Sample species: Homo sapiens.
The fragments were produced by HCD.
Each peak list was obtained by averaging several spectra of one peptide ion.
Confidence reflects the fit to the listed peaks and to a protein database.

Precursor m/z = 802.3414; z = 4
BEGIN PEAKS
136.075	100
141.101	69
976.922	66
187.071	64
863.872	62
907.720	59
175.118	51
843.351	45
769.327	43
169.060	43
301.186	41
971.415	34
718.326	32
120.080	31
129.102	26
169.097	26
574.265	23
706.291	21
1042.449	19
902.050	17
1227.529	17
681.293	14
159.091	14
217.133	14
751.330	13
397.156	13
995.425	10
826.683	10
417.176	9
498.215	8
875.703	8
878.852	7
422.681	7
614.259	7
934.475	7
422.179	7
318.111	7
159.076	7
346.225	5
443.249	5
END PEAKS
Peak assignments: F immonium (120.080), int(PA-CO) (141.101), a(2) (159.076), W immonium (159.091), b(2)-H2O (169.060), int(PA) (169.097), y(1) (175.118), b(2) (187.071), b(3) (318.111), b(4)-H2O (397.156), int(PFGD) (417.176), y(6)(2+) (422.179), y(6)(2+)+i (422.681), y(10)(2+) (614.259), y(5) (706.291), b(8)-H2O (769.327), y(6) (843.351), y(14)(2+) (863.872), y(23)(3+) (907.720), y(7) (971.415), y(16)(2+) (976.922), y(8) (1042.449), y(10) (1227.529)
Top hit: EGMPAPFGDQSHPEPESWNAAQHC(+57.02)QQDR
Estimated probability: 90%
Modifications: carbamidomethylation on C24
Formula: C134H192N42O47S2
Backbone bonds with an ion: 11 of 27
Residues whose order the peaks leave open: E1-G2, P4-A5, P6-H12, P13-E14, P15-W18, N19-A20, C24-D27